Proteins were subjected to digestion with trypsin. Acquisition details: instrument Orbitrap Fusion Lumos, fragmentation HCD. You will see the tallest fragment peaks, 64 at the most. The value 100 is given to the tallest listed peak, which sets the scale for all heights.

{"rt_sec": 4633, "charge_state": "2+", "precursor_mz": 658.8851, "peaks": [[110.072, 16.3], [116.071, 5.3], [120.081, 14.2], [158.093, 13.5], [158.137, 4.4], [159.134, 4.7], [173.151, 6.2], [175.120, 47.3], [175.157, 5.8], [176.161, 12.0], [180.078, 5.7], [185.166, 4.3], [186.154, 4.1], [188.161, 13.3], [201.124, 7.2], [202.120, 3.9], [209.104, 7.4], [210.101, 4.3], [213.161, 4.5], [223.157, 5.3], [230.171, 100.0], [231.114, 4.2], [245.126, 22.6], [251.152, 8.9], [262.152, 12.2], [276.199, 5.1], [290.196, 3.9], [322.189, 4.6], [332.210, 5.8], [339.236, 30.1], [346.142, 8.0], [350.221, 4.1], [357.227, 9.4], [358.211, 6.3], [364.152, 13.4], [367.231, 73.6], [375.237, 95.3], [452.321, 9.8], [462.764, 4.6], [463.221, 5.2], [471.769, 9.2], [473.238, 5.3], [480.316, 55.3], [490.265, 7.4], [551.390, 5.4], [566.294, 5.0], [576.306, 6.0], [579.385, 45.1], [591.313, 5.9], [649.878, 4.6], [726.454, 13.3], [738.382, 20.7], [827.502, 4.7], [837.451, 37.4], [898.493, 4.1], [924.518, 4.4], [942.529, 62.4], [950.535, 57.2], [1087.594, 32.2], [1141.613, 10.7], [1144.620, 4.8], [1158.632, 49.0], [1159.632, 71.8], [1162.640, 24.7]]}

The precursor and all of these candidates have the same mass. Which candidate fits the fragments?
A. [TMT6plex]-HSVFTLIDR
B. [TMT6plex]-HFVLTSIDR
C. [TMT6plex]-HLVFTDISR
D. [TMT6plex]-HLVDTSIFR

[TMT6plex]-HLVFTDISR, listed as C. Matched ions (b and y): 3 for A, 7 for B, 15 for C and 8 for D.

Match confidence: 99%
Ion assignments: y1 +R 175.120, y2 +S 262.152, y3 +I 375.237, y4 +D 490.265, y5 +T 591.313, y6 +F 738.382, y7 +V 837.451, y8 +L 950.535, b1 +[TMT6plex]-H 367.231, b2 +L 480.316, b3 +V 579.385, b4 +F 726.454, b5 +T 827.502, b6 +D 942.529, b6++ 471.769, y1-NH3 158.093, y2-NH3 245.126, y3-H2O 357.227, y3-NH3 358.211, y4-NH3 473.238, b6-H2O 924.518, b6-H2O++ 462.764, a1 339.236, a2 452.321, a3 551.390, prec-H2O++ 649.878, internal LV-CO 185.166, internal IS 201.124, internal LV 213.161, internal FTD-H2O 346.142, internal FTD 364.152, internal VFTD 463.221, imm(H) 110.072, imm(F) 120.081, intact tag 230.171